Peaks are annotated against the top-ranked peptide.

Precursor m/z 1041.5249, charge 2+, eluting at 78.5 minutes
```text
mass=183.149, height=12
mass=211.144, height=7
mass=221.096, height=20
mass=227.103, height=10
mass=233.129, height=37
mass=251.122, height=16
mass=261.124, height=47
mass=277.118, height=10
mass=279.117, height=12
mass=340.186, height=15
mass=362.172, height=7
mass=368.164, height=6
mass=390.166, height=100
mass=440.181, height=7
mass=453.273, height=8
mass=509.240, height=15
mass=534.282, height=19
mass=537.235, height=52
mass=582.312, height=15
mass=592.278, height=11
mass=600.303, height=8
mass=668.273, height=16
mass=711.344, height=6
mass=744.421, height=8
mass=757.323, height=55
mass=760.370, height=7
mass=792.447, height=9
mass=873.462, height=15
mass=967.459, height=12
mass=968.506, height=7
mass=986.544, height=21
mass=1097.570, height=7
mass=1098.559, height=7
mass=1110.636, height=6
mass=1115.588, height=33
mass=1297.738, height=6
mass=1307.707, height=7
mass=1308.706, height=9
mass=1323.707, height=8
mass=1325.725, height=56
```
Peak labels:
internal-PYE 390.17
b12 1325.73
y6 757.32
internal-PYEF 537.24
b10 1115.59
b9 986.54
y2 221.10
b5 534.28
internal-PYEFM 668.27
internal-PEL 340.19
b8 873.46
internal-PELLE 582.31
y8 967.46
b12-NH3 1308.71
internal-PELL 453.27
internal-PIPYE 600.30
b12-H2O 1307.71
b10-NH3 1098.56
b10-H2O 1097.57
internal-YEF 440.18
y3 368.16
a12 1297.74
Peptide candidates:
1. TNGK[Label:2H(4)]EPELLEPIPYEFMA, probability 90%
Formula: C95H140[2H]4N20O30S | Calculated mass: 2081.0329 Da | Precursor error: +1.1 ppm | Backbone bonds with an ion: 7 of 17 | Source protein: Large ribosomal subunit protein eL21 (RPL21, P46778) | Neutral mass: 2081.035 Da | Order taken from the database: T1-E5, P6-L8, P11-I12, P13-E15, M17-A18

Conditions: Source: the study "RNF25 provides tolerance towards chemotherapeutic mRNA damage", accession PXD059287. Sample origin: Homo sapiens. The study asks how cells tolerate RNA damage caused by the chemotherapeutic nucleoside analogue azacytidine, and identifies RNF25 as a resistance factor and GCN1/GCN2 as mediators of the integrated stress response. Triple-SILAC-labelled HAP1 cells of different genotypes (control AAVS, RNF25, GCN1 or GCN2 knockout) were treated with cytidine or azacytidine for 4 hours. Labels were pooled, and ubiquitylome (diGly) and phosphoproteome enrichments were analysed. Conditions of this sample: strain: HAP1; material: cells; dose: 5 µM; time: 4 hours; extract: diGly (ubiquitin remnant) peptide enrichment. The peptides result from digestion with trypsin. Acquisition details: instrument Q Exactive Plus, fragmentation HCD.